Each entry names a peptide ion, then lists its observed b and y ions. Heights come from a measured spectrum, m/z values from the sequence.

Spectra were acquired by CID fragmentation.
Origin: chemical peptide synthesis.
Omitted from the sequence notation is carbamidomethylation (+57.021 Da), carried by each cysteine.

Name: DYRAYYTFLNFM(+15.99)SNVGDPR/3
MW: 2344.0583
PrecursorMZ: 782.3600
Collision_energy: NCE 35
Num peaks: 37
272.172 46 y2
387.199 11 y3
435.199 1 b3
444.220 19 y4
446.203 1 y8++
506.236 3 b4
519.737 4 y9++
540.743 3 b8++
543.289 8 y5
576.759 2 y10++
597.285 9 b9++
633.301 6 y11++
654.306 8 b10++
657.331 10 y6
669.299 9 b5
706.835 5 y12++
727.841 26 b11++
744.363 23 y7
757.359 9 y13++
801.358 8 b12++
832.362 8 b6
838.891 2 y14++
844.874 6 b13++
891.399 15 y8
901.896 11 b14++
920.422 2 y15++
933.410 11 b7
951.430 61 b15++
979.941 50 b16++
1037.454 100 b17++
1038.467 38 y9
1080.479 12 b8
1152.510 8 y10
1193.563 11 b9
1265.594 3 y11
1307.605 8 b10
1454.674 3 b11

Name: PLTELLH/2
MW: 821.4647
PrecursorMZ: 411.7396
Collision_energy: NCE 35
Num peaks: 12
156.077 25 y1
211.144 28 b2
269.161 4 y2
312.192 6 b3
363.213 1 y6++
382.245 6 y3
441.234 3 b4
511.287 9 y4
554.318 7 b5
612.335 100 y5
667.403 10 b6
725.419 12 y6

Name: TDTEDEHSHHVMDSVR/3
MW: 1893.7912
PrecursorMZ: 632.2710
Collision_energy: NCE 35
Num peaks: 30
217.082 6 b2
318.130 2 b3
361.219 18 y3
422.211 23 y7++
447.172 1 b4
476.246 5 y4
490.740 7 y8++
526.699 2 b9++
534.256 13 y9++
562.199 5 b5
595.229 24 b10++
602.786 11 y10++
607.287 37 y5
644.763 7 b11++
667.307 16 y11++
706.355 27 y6
710.283 4 b12++
724.820 45 y12++
767.797 16 b13++
789.342 32 y13++
811.313 2 b14++
828.301 4 b7
839.866 100 y14++
843.414 9 y7
860.847 2 b15++
897.379 12 y15++
915.333 2 b8
980.473 2 y8
1052.392 7 b9
1067.505 1 y9